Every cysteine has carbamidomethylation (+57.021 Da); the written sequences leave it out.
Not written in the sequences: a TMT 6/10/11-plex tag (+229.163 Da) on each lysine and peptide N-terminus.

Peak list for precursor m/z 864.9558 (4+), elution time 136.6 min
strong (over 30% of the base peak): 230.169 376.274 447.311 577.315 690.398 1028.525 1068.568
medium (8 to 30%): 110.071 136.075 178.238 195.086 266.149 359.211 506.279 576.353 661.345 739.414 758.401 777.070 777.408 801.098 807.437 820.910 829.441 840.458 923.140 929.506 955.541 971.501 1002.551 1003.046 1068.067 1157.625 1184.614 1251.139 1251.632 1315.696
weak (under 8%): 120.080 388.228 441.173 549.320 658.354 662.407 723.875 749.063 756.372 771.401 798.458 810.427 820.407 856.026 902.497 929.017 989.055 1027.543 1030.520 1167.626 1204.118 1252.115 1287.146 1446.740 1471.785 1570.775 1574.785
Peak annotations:
mz,ion
376.274,y(1) +K
447.311,y(2) +A
576.353,y(3) +E
739.414,y(4) +Y
840.458,y(5) +T
971.501,y(6) +M
1028.525,y(7) +G
1184.614,y(9) +GV
661.345,y(10)^2 +H
1251.632,y(18)^2
1287.146,y(19)^2 +A
923.140,y(21)^3 +PP
359.211,b(1) +E
506.279,b(2) +F
577.315,b(3) +A
690.398,b(4) +L
955.541,b(7) +PPA
798.458,b(11)^2
929.506,b(13)^2 +FN[Deamidated]
1003.046,b(14)^2 +F
1068.568,b(15)^2 +M
758.401,b(16)^3 +H
777.408,b(17)^3 +G
810.427,b(18)^3 +V
829.441,b(19)^3 +G
549.320,a(3)
662.407,a(4)
195.086,int HG
266.149,int PPA
110.071,immonium H
120.080,immonium F
136.075,immonium Y
230.169,cleaved tag
Likeliest peptide: EFALPPAPGKEFN[Deamidated]FMHGVGMTYEAK
Certainty: 0.60
Could also be: EFALPPAPGKEFNFMHGVGMTYEAK with an M+1 precursor, 0.35
Source protein: Trans-1,2-dihydrobenzene-1,2-diol dehydrogenase (BAX, A0ABI7Y9R1) | Protein positions: 267-291 | Taxon: Felis catus | Measured neutral mass: 3455.794 Da

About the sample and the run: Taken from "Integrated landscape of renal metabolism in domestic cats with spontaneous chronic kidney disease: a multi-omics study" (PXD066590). Organism(s): Felis catus. Conditions of this sample: material: kidney cortex. Protein digestion was performed with trypsin. Spectra were acquired on Orbitrap Fusion Lumos.